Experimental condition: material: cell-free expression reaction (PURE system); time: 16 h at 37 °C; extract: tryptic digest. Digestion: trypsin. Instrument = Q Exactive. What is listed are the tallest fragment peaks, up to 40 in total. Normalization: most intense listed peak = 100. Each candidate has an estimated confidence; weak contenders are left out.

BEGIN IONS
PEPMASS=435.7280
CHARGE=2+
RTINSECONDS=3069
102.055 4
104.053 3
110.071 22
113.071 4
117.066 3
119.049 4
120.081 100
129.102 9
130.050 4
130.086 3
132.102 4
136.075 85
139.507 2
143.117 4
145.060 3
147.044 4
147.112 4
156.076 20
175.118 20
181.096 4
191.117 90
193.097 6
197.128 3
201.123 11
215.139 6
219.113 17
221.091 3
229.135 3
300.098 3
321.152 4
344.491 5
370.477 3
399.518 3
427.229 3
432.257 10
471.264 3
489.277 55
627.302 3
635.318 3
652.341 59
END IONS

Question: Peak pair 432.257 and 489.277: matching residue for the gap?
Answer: The peaks are 57.020 apart, matching glycine (G) with residue mass 57.021.

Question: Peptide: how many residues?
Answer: It has 8 residues.

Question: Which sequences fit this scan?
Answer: AFYGSVAR
Est. probability: 99%

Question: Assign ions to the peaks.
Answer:
  117.066 int(GS-CO)
  120.081 imm(F)
  136.075 imm(Y)
  145.060 int(GS)
  175.118 y1
  191.117 a2
  193.097 int(YG-CO)
  219.113 b2
  221.091 int(YG)
  432.257 y4
  471.264 y5-H2O
  489.277 y5
  635.318 y6-NH3
  652.341 y6